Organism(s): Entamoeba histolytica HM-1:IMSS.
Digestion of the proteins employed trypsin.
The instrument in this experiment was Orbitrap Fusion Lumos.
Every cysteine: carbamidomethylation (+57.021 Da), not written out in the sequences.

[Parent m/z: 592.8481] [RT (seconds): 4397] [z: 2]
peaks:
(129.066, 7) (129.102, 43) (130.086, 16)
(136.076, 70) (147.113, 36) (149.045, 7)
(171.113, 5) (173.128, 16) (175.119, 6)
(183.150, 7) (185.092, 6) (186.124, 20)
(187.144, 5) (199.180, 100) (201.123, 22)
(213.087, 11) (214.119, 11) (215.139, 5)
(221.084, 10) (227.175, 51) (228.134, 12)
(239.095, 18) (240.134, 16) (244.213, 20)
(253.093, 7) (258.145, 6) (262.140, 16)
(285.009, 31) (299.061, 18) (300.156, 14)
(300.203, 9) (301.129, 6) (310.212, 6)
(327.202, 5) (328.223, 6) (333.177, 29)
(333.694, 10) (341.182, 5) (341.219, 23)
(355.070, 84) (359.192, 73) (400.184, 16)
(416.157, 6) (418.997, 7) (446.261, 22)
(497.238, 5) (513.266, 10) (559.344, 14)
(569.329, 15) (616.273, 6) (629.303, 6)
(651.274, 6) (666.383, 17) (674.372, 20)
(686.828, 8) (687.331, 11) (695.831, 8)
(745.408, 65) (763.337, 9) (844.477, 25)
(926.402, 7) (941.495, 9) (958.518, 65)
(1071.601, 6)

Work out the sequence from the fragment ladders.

Since the precursor at m/z 592.8481 has charge 2+, its neutral mass is 1183.682 Da.

y fragments, read from the C-terminus, starting with one water and one proton (19.018):
y1 147.113: +128.095 = K
y 333.177: +186.064 = possibly W, or A + D, or E + G (order not shown)
y 446.261: +113.084 = L/I
y 559.344: +113.083 = L/I
y 674.372: +115.028 = D
y 745.408: +71.036 = A
y 844.477: +99.069 = V
y 958.518: +114.041 = N
y 1071.601: +113.083 = L/I
From the end of the y ladder to the whole peptide (MH+): 113.09 = L/I

Stepping through the b ions from the N-terminus, beginning from a proton (1.007):
b2 227.175: +226.168 = possibly L/I + L/I
b3 341.219: +114.044 = N

From these steps alone: LLNVADLL<gap 186.064>K. Mass does not tell L from I, so L stands for either.

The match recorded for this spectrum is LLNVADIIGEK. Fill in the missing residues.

186.064: GE, 186.064 by calculation
Peptide mass: 1183.681 Da (calculated).

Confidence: high
Marked peaks: y1 = 147.113, y3 = 333.177, y4 = 446.261, y5 = 559.344, y6 = 674.372, y7 = 745.408, y8 = 844.477, y9 = 958.518, y10 = 1071.601, b2 = 227.175, b3 = 341.219, y1-H2O = 129.102, y1-NH3 = 130.086, y2-H2O = 258.145, y9-NH3 = 941.495, a2 = 199.180, int. ADI = 300.156, int. LNV = 327.202, int. NVAD = 400.184